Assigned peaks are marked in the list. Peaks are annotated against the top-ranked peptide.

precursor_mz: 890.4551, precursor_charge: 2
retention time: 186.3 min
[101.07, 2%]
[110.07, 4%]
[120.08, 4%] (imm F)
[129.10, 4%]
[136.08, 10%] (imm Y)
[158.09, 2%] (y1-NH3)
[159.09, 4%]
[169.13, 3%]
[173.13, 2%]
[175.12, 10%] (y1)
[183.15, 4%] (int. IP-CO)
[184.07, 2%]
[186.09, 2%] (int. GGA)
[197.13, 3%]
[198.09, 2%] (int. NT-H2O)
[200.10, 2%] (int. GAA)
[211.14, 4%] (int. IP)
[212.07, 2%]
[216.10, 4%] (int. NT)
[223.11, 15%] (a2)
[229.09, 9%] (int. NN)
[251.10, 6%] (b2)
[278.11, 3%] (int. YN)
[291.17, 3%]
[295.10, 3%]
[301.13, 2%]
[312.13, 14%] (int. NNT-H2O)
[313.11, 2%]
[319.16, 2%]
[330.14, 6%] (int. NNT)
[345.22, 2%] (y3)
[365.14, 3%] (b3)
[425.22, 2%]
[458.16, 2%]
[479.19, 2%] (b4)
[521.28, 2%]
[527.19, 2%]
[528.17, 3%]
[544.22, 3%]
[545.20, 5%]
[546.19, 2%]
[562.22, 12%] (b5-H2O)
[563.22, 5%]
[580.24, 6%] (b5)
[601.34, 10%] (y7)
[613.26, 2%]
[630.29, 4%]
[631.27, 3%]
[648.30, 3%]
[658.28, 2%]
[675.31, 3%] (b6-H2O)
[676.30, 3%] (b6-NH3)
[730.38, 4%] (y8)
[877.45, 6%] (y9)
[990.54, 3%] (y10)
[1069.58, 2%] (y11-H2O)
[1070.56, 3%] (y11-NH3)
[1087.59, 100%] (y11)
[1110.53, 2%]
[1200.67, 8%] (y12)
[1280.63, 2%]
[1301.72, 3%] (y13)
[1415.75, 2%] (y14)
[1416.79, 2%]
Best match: SYNNTIPLFEGGAAGLR
Confidence in the match: 99%
Chemical formula: C79H122N22O25 | Precursor mass error: +0.3 ppm | Backbone bonds with an ion: 11 of 16 | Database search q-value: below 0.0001 | Protein's organism: Bordetella bronchiseptica | Order taken from the database: S1-Y2, G11-A14, G15-L16

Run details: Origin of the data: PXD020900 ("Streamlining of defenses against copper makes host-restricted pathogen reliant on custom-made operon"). The material is from Bordetella bronchiseptica. Recorded for this sample: material: cells; medium: Stainer-Scholte medium. Protein digestion was performed with trypsin. Run on Q Exactive.